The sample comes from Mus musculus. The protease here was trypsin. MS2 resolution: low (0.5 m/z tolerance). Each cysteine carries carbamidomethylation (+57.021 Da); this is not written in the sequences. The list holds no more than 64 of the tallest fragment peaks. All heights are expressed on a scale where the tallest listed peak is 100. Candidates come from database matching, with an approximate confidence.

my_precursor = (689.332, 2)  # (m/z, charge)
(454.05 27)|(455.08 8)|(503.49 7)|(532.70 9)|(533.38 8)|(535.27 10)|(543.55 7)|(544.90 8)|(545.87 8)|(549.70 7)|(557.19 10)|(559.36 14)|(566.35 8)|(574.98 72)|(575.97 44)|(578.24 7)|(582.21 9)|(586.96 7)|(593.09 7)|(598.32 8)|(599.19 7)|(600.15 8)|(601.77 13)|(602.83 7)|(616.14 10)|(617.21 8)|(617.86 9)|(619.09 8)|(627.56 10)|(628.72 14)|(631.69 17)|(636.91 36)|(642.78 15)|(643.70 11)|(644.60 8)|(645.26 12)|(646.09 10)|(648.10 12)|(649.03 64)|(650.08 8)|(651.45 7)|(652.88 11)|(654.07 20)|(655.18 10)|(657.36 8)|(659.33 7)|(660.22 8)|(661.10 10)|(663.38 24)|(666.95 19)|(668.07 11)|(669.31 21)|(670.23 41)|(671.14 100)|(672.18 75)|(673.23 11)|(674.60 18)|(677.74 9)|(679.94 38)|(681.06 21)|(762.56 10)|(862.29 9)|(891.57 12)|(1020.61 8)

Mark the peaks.
535.27 y4, 663.38 y5 +K, 762.56 y6 +V, 891.57 y7 +E, 1020.61 y8 +E, 616.14 b5, 598.32 b5-18, 679.94 prec-18^2

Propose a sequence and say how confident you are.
{"DLEEEVKEQMK": "99%"}

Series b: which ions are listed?
b5.

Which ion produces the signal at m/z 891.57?
m/z 891.57 is assigned as y7, that is, the last 7 residues (EVKEQMK), charge 1+.

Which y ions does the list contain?
y4, y5, y6, y7 and y8.